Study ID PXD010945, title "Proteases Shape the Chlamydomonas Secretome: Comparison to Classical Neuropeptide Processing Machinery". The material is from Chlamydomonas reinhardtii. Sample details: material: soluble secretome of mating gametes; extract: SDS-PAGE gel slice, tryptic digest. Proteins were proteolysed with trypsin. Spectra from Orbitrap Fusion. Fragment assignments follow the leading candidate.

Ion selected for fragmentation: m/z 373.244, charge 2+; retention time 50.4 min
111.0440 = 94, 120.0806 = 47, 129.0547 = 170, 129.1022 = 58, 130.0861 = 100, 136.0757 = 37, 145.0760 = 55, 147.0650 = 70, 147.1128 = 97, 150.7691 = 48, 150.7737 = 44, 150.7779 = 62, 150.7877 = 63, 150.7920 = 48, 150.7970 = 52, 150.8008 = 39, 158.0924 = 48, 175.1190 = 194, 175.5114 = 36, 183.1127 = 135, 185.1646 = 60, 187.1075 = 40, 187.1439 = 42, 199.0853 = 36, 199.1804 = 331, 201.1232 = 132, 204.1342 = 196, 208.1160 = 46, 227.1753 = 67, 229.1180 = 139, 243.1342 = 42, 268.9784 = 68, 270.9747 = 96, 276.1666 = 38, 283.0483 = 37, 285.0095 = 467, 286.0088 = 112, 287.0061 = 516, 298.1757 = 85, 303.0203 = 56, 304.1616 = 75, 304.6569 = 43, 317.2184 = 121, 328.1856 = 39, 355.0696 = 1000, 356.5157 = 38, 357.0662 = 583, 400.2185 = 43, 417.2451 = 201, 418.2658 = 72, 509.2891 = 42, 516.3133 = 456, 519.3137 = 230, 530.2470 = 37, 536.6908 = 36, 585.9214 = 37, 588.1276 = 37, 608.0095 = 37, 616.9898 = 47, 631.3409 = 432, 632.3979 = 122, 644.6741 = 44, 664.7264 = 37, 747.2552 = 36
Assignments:
* 147.1128 = y(1)
* 204.1342 = y(2)
* 317.2184 = y(3)
* 418.2658 = y(4)
* 519.3137 = y(5)
* 632.3979 = y(6)
* 227.1753 = b(2)
* 129.1022 = y(1)-H2O
* 130.0861 = y(1)-NH3
* 187.1075 = y(2)-NH3
* 201.1232 = y(4)-NH3^2
* 199.1804 = a(2)
Suggested sequence: LLTTLGK
How sure: 99%
Alternatives: -
Molecular formula: C34H64N8O10 | Theoretical neutral mass: 744.4745 Da | Intensity explained: 20% | Cleavages seen: 6 of 6 | Measured neutral mass: 744.473 Da